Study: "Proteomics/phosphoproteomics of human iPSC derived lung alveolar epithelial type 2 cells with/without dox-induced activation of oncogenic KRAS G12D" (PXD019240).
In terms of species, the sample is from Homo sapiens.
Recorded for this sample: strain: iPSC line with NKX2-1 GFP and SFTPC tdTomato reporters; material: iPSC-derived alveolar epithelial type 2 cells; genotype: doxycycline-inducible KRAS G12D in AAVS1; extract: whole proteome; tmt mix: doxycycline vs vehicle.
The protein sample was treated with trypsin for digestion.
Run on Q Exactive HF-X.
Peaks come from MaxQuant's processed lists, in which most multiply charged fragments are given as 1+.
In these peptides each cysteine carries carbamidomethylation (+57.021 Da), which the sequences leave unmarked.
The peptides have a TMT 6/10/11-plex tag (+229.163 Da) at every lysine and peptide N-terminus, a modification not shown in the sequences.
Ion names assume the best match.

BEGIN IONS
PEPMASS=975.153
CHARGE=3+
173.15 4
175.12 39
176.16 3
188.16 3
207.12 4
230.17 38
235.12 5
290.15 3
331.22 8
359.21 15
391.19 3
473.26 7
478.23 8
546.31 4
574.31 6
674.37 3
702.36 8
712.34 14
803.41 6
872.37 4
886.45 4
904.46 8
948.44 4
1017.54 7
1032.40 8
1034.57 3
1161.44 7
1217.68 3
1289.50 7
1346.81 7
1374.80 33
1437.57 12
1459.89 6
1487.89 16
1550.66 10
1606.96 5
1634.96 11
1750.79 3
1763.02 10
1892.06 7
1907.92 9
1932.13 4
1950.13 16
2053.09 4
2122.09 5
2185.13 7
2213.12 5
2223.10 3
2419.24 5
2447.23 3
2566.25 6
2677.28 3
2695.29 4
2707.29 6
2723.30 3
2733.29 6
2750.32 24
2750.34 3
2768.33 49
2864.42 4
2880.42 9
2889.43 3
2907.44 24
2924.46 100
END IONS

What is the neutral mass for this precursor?
The neutral mass is 2922.437 Da, from (m/z − 1.00728) × 3.

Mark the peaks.
175.12 = y1; 290.15 = y2; 391.19 = y3; 478.23 = y4; 712.34 = y6; 872.37 = y7; 1032.40 = y8; 1161.44 = y9; 1289.50 = y10; 359.21 = b1; 473.26 = b2; 574.31 = b3; 702.36 = b4; 803.41 = b5; 904.46 = b6; 1017.54 = b7; 1374.80 = b8; 1487.89 = b9; 1634.96 = b10; 1763.02 = b11; 1892.06 = b12; 886.45 = b6-18; 331.22 = a1; 546.31 = a3; 674.37 = a4; 1346.81 = a8; 1459.89 = a9; 1606.96 = a10; 230.17 = whole tag

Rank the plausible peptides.
ENTQTTIKLFQECCPHSTDR (confidence 0.99)

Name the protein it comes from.
Heterogeneous nuclear ribonucleoprotein K (HNRNPK, P61978), residues 172 to 191.

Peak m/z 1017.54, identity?
m/z 1017.54: b7, the first 7 residues (ENTQTTI), charge 1+.

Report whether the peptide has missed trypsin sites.
Uncut after K8; total 1.

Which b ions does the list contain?
b1, b2, b3, b4, b5, b6, b7, b8, b9, b10, b11 and b12.